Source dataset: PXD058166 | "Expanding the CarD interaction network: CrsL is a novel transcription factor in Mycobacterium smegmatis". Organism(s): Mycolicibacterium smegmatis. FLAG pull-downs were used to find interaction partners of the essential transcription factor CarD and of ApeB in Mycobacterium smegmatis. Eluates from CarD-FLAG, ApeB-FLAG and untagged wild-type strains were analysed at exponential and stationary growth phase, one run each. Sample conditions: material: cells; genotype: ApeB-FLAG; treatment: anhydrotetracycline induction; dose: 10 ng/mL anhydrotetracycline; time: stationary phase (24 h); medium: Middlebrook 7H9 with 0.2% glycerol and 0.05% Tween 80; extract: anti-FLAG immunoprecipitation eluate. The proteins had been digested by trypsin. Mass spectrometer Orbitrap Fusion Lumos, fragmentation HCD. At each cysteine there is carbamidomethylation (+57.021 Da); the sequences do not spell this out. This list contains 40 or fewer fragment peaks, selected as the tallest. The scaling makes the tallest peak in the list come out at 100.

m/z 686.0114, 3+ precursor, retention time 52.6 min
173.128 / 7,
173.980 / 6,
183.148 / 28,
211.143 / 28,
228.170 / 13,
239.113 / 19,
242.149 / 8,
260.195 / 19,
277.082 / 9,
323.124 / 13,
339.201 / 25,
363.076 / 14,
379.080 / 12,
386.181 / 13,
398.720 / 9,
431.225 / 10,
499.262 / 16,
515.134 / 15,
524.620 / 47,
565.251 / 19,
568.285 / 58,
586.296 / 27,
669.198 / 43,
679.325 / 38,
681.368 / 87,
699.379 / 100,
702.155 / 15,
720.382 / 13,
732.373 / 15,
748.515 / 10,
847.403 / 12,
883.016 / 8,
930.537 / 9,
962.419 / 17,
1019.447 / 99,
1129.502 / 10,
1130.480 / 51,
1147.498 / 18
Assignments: y2 260.195, y6 732.373, y7 847.403, y8 962.419, y9 1019.447, y10 1147.498, y12++ 679.325, b2 239.113, b3 386.181, b4 499.262, b5 586.296, b6 699.379, b7++ 398.720, y10-H2O 1129.502, y10-NH3 1130.480, y10-H2O++ 565.251, b5-H2O 568.285, b6-H2O 681.368, int(IP-CO) 183.148, int(IP) 211.143, int(LQ) 242.149, int(PLQ) 339.201
Best candidate: HTFISIPLQGDDDDEILK, high, 99%
Calculated monoisotopic mass: 2055.0161 Da | Mass error: -1.8 ppm | Explained intensity: 75% | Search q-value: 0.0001 | Organism: Mycolicibacterium smegmatis | Neutral mass: 2055.012 Da | Residues the ladder does not order: H1-T2, D13-I16, L17-K18